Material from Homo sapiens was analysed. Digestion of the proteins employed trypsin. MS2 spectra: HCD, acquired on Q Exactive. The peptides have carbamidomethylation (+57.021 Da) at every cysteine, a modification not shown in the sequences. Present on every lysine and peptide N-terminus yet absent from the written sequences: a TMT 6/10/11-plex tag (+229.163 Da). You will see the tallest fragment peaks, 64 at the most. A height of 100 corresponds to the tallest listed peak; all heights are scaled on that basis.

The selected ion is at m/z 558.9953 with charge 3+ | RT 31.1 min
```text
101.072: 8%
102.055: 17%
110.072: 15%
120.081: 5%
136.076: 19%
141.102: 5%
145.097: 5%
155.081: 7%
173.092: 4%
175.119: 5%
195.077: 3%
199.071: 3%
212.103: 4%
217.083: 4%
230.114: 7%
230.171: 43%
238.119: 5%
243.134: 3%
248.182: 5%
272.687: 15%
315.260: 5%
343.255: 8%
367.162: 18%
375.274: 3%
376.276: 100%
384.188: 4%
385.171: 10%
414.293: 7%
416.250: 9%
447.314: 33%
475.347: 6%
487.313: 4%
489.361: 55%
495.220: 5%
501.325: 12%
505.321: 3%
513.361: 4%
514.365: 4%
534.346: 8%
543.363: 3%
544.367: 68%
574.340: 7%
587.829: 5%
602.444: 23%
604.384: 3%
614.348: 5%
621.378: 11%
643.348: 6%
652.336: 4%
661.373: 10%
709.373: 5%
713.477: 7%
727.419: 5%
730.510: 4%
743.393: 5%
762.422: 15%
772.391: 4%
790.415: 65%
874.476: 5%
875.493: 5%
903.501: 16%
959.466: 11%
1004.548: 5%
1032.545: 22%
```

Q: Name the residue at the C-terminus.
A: K, that is, lysine.

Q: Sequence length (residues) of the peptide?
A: A total of 12 residues.

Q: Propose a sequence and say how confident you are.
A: LGSSSEIEVPAK
Chance of being right: 99%

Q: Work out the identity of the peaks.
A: 102.055 imm(E) | 199.071 internal SE-H2O | 217.083 internal SE | 230.171 intact tag | 243.134 internal EI | 272.687 y3++ | 315.260 a1 | 343.255 b1 | 376.276 y1 | 447.314 y2 | 487.313 b3 | 544.367 y3 | 574.340 b4 | 661.373 b5 | 762.422 a6 | 790.415 b6 | 903.501 b7 | 1004.548 a8 | 1032.545 b8

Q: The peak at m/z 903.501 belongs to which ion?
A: Identity of m/z 903.501: b7 - the first 7 residues (LGSSSEI), charge 1+.

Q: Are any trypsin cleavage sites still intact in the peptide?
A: No site was missed.